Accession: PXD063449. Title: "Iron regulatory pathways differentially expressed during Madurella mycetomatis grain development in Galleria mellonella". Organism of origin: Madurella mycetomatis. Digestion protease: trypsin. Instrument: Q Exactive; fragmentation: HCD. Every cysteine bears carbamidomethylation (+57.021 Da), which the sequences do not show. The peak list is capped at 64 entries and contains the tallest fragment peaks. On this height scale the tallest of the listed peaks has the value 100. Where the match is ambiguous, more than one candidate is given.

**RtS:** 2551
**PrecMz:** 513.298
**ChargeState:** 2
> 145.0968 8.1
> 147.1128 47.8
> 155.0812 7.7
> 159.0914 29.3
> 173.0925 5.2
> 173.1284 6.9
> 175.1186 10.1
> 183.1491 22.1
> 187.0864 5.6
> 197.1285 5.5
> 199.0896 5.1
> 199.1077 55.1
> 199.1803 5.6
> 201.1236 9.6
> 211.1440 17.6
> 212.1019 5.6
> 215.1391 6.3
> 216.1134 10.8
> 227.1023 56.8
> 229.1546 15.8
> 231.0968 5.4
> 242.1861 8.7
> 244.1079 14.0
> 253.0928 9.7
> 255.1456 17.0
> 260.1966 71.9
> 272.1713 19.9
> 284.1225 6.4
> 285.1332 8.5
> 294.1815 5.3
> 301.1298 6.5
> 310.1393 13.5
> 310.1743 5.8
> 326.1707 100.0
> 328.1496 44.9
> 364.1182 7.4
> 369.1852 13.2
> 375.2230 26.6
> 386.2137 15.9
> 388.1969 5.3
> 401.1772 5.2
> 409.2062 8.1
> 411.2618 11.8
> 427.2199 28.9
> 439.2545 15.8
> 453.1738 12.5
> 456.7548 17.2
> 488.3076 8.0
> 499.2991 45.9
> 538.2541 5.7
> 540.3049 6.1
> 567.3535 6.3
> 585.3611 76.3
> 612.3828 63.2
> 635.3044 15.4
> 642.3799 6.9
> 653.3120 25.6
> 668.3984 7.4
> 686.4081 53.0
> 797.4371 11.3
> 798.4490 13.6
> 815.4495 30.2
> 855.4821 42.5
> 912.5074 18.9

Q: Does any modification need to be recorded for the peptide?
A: Negative.

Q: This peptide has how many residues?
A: The peptide is 9 residues long.

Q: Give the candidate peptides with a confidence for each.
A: IPETPLDLK
Confidence: 99%

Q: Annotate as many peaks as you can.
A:
- 326.1707: int PLD
- 585.3611: y5
- 260.1966: y2
- 686.4081: y6
- 147.1128: y1
- 328.1496: int PET
- 815.4495: y7
- 427.2199: int TPLD
- 375.2230: y3
- 653.3120: int PETPLD
- 183.1491: a2
- 912.5074: y8
- 211.1440: b2
- 456.7548: y8^2+
- 439.2545: int PLDL
- 310.1393: int PET-18
- 797.4371: y7-18
- 242.1861: y2-18
- 488.3076: y4
- 668.3984: y6-18
- 567.3535: y5-18
Likely co-fragmented peptide: ATGWLINPR/2 at m/z 514.29, with b2 173.0925, y1 175.1186, y2 272.1713, y3 386.2137, y4 499.2991, y5 612.3828, y7 855.4821